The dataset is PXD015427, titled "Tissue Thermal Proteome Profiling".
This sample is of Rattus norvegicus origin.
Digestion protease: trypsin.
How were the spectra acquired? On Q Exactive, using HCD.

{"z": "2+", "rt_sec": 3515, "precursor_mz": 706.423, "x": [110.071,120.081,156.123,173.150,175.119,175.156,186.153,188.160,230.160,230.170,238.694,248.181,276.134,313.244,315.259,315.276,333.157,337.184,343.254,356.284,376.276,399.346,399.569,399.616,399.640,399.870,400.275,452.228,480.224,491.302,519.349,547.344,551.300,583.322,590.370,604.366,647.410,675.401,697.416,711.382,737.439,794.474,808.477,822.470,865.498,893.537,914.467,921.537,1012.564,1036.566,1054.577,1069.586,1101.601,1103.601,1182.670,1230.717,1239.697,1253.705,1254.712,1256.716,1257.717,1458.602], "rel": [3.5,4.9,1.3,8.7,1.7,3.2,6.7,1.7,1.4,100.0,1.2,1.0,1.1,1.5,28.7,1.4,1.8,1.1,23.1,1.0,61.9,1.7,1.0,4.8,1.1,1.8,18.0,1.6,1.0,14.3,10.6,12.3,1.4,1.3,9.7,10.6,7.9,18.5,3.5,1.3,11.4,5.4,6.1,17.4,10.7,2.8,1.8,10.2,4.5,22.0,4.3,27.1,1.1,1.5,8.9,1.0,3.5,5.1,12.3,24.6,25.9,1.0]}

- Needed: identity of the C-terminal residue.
  Residue: lysine (K).

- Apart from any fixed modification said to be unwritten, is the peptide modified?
  Yes, this peptide carries a TMT 6/10/11-plex tag on the N-terminus and a TMT 6/10/11-plex tag on K9.

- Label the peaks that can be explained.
  376.276: y1 +K[TMT6plex]; 491.302: y2 +D; 590.370: y3 +V; 737.439: y4 +F; 808.477: y5 +A; 865.498: y6 +G; 1012.564: y7 +F; 1069.586: y8 +G; 343.254: b1 +[TMT6plex]-I; 400.275: b2 +G; 547.344: b3 +F; 604.366: b4 +G; 675.401: b5 +A; 822.470: b6 +F; 921.537: b7 +V; 1036.566: b8 +D; 315.259: a1; 519.349: a3; 647.410: a5; 794.474: a6; 697.416: precursor-H2O(2+); 276.134: int(FGA); 333.157: int(GFGA); 120.081: Imm-F; 230.170: whole tag

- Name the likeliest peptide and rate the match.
  [TMT6plex]-IGFGAFVDK[TMT6plex] (confidence 0.99)